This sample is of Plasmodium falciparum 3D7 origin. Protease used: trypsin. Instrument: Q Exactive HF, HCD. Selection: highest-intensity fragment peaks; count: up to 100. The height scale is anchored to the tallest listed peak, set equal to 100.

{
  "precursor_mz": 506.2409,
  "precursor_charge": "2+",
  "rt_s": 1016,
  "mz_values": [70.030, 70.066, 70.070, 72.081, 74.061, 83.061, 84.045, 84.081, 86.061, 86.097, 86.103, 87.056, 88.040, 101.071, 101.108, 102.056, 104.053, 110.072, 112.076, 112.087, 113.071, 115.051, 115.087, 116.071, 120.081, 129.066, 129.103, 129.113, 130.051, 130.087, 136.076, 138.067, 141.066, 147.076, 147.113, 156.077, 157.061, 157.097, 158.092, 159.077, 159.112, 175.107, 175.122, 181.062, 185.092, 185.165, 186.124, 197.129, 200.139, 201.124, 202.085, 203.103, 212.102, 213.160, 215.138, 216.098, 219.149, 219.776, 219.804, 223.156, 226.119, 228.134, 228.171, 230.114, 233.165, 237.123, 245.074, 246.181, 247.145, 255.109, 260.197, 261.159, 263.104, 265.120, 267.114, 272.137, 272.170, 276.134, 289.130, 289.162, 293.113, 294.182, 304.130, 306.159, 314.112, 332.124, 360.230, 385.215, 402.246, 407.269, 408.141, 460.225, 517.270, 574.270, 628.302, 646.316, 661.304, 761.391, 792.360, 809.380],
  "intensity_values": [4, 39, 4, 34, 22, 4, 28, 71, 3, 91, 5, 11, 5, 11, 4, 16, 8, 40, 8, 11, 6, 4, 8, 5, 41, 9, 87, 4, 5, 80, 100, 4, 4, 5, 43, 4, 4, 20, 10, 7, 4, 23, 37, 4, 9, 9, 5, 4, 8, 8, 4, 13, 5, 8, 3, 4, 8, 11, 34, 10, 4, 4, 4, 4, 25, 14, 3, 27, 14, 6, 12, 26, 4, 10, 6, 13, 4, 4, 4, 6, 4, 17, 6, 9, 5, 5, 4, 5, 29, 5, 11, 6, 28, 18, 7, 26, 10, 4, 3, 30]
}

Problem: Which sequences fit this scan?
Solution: TTYEDINR - 99%

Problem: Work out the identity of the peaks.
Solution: 74.061 (a1), 84.045 (immonium E-H2O), 86.097 (immonium L/I), 87.056 (immonium N), 88.040 (immonium D), 102.056 (immonium E), 112.087 (immonium R-NH3), 129.113 (immonium R), 136.076 (immonium Y), 158.092 (y1-NH3), 175.107 (a2), 185.092 (b2-H2O), 203.103 (b2), 272.137 (y2-NH3), 289.162 (y2), 402.246 (y3), 408.141 (int YED), 517.270 (y4), 628.302 (y5-H2O), 646.316 (y5), 792.360 (y6-NH3), 809.380 (y6)

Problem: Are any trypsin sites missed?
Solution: Missed sites: 0.

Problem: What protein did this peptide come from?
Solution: Uncharacterized protein (PF3D7_1426800, Q8ILJ6), residues 582 to 589.

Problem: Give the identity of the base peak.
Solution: The peak at m/z 136.076 comes from immonium Y, that is, the immonium ion of tyrosine.

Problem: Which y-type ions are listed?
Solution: y2, y3, y4, y5 and y6.